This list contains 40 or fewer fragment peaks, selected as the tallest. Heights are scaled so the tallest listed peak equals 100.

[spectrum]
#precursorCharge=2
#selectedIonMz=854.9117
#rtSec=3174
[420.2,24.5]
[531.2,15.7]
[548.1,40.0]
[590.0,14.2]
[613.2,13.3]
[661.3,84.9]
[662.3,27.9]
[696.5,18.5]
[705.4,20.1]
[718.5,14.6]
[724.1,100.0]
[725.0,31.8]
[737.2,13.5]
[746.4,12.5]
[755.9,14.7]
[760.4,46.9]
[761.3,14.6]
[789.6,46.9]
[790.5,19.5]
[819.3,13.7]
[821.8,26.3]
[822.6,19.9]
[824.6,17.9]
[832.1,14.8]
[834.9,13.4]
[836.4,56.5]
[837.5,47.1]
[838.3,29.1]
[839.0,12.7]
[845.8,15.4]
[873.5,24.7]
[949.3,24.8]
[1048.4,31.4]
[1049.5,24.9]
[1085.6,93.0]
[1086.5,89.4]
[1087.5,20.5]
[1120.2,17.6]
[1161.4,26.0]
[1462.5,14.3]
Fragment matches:
- 420.2: y4
- 548.1: y5
- 661.3: y6
- 760.4: y7
- 873.5: y8
- 705.4: b6
- 836.4: b7
- 949.3: b8
- 1048.4: b9
- 1161.4: b10
- 531.2: y5-NH3
- 845.8: precursor-H2O(2+)
- 662.3: y6 iso1
- 761.3: y7 iso1
- 1049.5: b9 iso1
Match: VM(ox)VEDDMLVIQGESK (probable); alternatively VMVEDDM(ox)LVIQGESK (outside chance)
These differ only in where the modification sits.
PTMs: oxidation on M2; Error: +1.7 ppm; Intensity explained: 40%; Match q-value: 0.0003; Neutral mass: 1707.809 Da; Residues whose order the peaks leave open: V1-D6, G12-K15

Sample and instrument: Proteolysis was carried out with trypsin. Fragmentation method: CID. Fragment m/z values are accurate only to about 0.5.